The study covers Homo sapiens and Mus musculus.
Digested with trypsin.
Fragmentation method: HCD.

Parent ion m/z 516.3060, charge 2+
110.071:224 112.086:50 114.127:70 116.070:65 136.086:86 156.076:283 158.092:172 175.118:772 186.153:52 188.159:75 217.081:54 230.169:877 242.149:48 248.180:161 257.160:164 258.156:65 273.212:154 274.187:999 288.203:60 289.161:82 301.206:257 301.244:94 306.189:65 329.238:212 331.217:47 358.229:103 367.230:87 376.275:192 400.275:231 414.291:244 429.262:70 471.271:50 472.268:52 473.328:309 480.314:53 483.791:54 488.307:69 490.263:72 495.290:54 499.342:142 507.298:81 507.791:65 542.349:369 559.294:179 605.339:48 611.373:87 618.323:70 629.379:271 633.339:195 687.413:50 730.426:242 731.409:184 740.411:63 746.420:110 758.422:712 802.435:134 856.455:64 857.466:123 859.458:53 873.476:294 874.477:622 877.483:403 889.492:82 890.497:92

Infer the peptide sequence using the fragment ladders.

Charge 2+ and m/z 516.3060 put the neutral mass of the precursor at 1030.597 Da.

y ladder as read from the C-terminus, with water plus a proton (19.018) as the base:
y1 175.118: +156.100 = R
y2 274.187: +99.069 = V
y4 490.263: +216.076 = a mass that would fit D + T, or E + S
y5 618.323: +128.060 = Q
y6 731.409: +113.086 = L/I
Delta (MH+ - last y): 300.20 = A with the terminal +229.16

Stepping through the b ions from the N-terminus, beginning from a proton (1.007):
b1 301.206: +300.199 = A with the terminal +229.16
b2 414.291: +113.085 = L/I
b3 542.349: +128.058 = Q
b4 629.379: +87.030 = S
b5 758.422: +129.043 = E
Final b -> MH+ less water: 255.17 = a mass that would fit R + V

The matching sequence is [TMT6plex]-ALQSEVR, which has a calculated mass of 1030.597 Da. The ladders do not distinguish L from I.

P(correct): 98%
Ion assignments: 112.09 is R-NH3 immonium, 158.09 is y1-NH3, 175.12 is y1, 217.08 is int. SE, 230.17 is intact tag, 242.15 is int. LQ, 257.16 is y2-NH3, 273.21 is a1, 274.19 is y2, 301.21 is b1, 414.29 is b2, 490.26 is y4, 507.30 is prec-H2O²⁺, 507.79 is prec-NH3²⁺, 542.35 is b3, 611.37 is b4-H2O, 618.32 is y5, 629.38 is b4, 730.43 is a5, 731.41 is y6, 740.41 is b5-H2O, 758.42 is b5